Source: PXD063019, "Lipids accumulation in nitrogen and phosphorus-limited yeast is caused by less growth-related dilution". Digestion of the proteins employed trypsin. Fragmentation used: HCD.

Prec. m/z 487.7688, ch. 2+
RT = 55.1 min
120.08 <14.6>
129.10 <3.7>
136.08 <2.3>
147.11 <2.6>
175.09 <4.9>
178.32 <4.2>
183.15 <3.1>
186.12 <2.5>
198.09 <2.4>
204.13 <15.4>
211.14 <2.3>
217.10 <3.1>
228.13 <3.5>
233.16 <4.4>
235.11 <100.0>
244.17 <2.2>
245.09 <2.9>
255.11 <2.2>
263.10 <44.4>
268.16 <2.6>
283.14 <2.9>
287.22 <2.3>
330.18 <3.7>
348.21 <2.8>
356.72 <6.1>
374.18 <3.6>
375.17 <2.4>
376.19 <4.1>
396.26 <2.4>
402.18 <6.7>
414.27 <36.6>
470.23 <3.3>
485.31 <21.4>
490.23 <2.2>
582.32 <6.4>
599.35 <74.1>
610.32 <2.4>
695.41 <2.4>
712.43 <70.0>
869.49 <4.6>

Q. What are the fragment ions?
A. 120.08 [imm. F], 129.10 [y1-H2O], 147.11 [y1], 183.15 [internal PI-CO], 186.12 [y2-H2O], 204.13 [y2], 211.14 [internal PI], 228.13 [internal IN], 235.11 [a2], 245.09 [b2-H2O], 263.10 [b2], 268.16 [internal PIG], 283.14 [internal NAP], 348.21 [y7-NH3(2+)], 356.72 [y7(2+)], 376.19 [b3], 396.26 [y4-H2O], 414.27 [y4], 485.31 [y5], 490.23 [b4], 582.32 [y6-NH3], 599.35 [y6], 695.41 [y7-NH3], 712.43 [y7]

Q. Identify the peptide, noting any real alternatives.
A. DFINAPIGK
ID confidence: confident

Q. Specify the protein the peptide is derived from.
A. hydroxyacid-oxoacid transhydrogenase (Rt10032_c07g3046, A0A511KF75, Rhodotorula toruloides), residues 205 to 213 (shared; other genes: 2).